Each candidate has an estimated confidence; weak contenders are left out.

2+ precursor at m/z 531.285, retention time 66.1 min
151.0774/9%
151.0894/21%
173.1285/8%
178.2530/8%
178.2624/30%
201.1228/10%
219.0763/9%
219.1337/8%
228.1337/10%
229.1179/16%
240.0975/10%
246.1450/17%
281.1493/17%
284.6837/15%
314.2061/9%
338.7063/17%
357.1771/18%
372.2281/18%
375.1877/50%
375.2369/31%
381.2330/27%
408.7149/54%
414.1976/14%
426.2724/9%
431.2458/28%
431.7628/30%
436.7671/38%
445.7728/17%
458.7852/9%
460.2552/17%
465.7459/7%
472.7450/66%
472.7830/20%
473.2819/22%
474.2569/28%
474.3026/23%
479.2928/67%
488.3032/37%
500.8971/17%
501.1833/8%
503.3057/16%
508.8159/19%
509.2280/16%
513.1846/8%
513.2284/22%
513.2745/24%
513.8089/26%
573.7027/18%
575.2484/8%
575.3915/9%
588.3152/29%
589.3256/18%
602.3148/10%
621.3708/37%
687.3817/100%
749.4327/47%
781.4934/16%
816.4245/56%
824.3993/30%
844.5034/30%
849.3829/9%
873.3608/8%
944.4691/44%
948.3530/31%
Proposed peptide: QLAFQVEQV
Reliability: 99%
Lower-ranked matches: n/a
Mods: none | Chemical formula: C48H76N12O15 | Calculated monoisotopic mass: 1060.5553 Da | Bonds covered: 4 of 8 | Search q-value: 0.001 | From protein: Huntingtin-interacting protein 1-related protein (HIP1R, O75146)
Peak labels: 228.1337 = y2-H2O, 229.1179 = y2-NH3, 246.1450 = y2, 357.1771 = y3-H2O, 375.1877 = y3, 460.2552 = b4, 474.2569 = y4, 588.3152 = b5, 602.3148 = y5, 687.3817 = b6, 816.4245 = b7

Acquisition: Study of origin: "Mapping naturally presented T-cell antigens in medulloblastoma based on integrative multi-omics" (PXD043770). Organism of origin: Homo sapiens. A protease was not used on the sample before the peptides were measured. Instrument used: Orbitrap Fusion Lumos. Fragmentation used: CID.